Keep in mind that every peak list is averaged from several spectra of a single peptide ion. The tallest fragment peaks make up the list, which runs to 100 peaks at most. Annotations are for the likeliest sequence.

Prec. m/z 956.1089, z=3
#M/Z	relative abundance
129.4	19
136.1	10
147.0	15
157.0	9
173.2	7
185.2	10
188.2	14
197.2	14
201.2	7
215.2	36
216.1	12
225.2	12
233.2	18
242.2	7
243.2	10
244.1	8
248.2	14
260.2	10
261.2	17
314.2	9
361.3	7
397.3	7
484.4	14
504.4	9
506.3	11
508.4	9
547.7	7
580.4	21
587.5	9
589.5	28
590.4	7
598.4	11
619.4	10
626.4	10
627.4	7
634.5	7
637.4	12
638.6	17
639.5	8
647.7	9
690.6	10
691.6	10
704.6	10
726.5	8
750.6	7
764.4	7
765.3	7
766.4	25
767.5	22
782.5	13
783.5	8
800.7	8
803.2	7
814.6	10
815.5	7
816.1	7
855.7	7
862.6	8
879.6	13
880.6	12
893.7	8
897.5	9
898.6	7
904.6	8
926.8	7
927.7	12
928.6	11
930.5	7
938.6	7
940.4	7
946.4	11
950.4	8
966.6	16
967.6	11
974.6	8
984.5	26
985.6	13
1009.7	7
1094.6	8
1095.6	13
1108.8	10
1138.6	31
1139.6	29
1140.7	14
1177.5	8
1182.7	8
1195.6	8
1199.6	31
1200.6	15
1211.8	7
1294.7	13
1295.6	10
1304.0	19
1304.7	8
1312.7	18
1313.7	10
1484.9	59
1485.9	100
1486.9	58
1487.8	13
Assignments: [(147.0, "y1 +K"), (260.2, "y2 +L"), (506.3, "y4 +DM"), (619.4, "y5 +L"), (782.5, "y6 +Y"), (897.5, "y7 +D"), (984.5, "y8 +S"), (1199.6, "y10 +SQ"), (1312.7, "y11 +L"), (800.7, "y14 2+ +STV"), (1211.8, "y21 2+"), (261.2, "b2 +ME"), (634.5, "b11 2+"), (242.2, "y2-H2O"), (764.4, "y6-H2O"), (1094.6, "y9-H2O"), (233.2, "a2"), (243.2, "y2-NH3 or b2-H2O"), (1294.7, "y11-H2O or y23-H2O 2+"), (1304.0, "y23 2+ or b23 2+"), (136.1, "immonium Y"), (783.5, "y6 iso1"), (1200.6, "y10 iso1"), (1313.7, "y11 iso1")]
Candidate: MEPSEVNVHEDSTVLSQSDYLDMLK
Estimated probability: 0.99
Not ruled out: none in contention
Order not fixed by the main ion series: M1-E2, P3-S4, E5-D11, S12-V14, S16-Q17, D22-M23

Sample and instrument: Species: Zea mays. Fragmentation: HCD. MS2 resolution: low (0.5 m/z tolerance).